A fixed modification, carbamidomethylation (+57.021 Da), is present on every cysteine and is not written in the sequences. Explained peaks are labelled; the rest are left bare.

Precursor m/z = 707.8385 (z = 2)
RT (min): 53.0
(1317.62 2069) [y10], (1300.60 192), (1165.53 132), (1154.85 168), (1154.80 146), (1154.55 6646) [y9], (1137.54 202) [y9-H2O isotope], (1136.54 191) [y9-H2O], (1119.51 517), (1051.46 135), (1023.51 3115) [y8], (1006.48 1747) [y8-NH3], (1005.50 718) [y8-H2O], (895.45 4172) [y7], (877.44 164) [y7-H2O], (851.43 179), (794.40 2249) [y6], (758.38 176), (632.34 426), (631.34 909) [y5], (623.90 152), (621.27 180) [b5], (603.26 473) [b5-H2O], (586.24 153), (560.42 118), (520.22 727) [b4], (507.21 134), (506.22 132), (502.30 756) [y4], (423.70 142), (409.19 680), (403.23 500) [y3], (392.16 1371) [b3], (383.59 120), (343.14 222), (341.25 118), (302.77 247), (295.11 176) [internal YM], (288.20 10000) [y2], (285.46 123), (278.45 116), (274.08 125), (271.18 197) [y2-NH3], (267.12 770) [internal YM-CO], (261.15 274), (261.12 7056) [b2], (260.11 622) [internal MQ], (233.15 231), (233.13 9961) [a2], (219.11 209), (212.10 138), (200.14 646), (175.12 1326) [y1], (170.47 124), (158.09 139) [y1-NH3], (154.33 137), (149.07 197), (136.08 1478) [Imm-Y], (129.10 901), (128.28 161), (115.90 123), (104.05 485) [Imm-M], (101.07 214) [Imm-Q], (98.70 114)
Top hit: PYMQTYEVDLR
Confidence: 99%
Runners-up: none in contention
Modifications: none
Calculated mass: 1413.6599 Da
Precursor mass error: +1.8 ppm
Cleavages seen: 10 of 10
Species: Drosophila melanogaster
Order not shown by the fragments: none

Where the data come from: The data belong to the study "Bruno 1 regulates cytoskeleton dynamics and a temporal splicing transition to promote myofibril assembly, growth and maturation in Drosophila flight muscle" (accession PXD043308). Organism of origin: Drosophila melanogaster. Experimental condition: material: flight muscle. Enzyme: trypsin. Instrument: Q Exactive HF (fragmentation by HCD).